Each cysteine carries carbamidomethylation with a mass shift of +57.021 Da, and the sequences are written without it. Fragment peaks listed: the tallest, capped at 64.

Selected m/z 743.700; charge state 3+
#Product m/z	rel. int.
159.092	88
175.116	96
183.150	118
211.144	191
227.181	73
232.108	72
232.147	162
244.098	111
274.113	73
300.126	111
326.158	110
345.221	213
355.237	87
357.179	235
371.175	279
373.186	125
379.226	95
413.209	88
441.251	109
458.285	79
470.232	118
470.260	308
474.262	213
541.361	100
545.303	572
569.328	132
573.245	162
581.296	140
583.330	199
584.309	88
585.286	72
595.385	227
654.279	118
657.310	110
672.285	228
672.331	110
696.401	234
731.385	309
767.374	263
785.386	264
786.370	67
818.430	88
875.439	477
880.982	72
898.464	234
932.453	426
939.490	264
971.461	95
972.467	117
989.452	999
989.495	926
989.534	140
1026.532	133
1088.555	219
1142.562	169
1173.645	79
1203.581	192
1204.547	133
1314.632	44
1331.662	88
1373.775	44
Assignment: SDPLCVLLQDVGGGSWAELGR
P(correct): 0.99
Mods: only the fixed ones
Elemental formula: C96H153N27O32S
Theoretical neutral mass: 2228.0896 Da
Matched intensity: 60%
Cleavages seen: 15 of 20
Organism: Homo sapiens
Precursor neutral mass: 2228.078 Da
Order not fixed by the main ion series: S1-L4, V6-L7, L19-G20
Peaks accounted for:
| m/z | ion |
|---|---|
| 159.09 | W immonium |
| 175.12 | y1+ |
| 183.15 | internal-PL-CO |
| 211.14 | internal-PL |
| 345.22 | y3+ |
| 355.24 | internal-LLQ |
| 357.18 | internal-LQD |
| 371.18 | internal-PLC |
| 413.21 | b4+ |
| 470.26 | internal-LLQD |
| 474.26 | y4+ |
| 545.30 | y5+ |
| 573.25 | b5+ |
| 583.33 | internal-PLCVL |
| 654.28 | b6-H2O+ |
| 657.31 | y13-H2O++ |
| 731.39 | y6+ |
| 767.37 | b7-H2O+ |
| 785.39 | b7+ |
| 818.43 | y7+ |
| 875.44 | y8+ |
| 898.46 | b8+ |
| 932.45 | y9+ |
| 971.46 | y10-H2O+ |
| 972.47 | y10-NH3+ |
| 989.50 | y10+ |
| 1026.53 | b9+ |
| 1088.56 | y11+ |
| 1203.58 | y12+ |
| 1314.63 | y13-NH3+ |

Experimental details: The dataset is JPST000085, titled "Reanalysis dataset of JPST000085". Source species: Homo sapiens. The sample: strain: 585A1 induced pluripotent stem cell line; material: cells. Proteins were proteolysed with trypsin. Data were collected on TripleTOF 5600.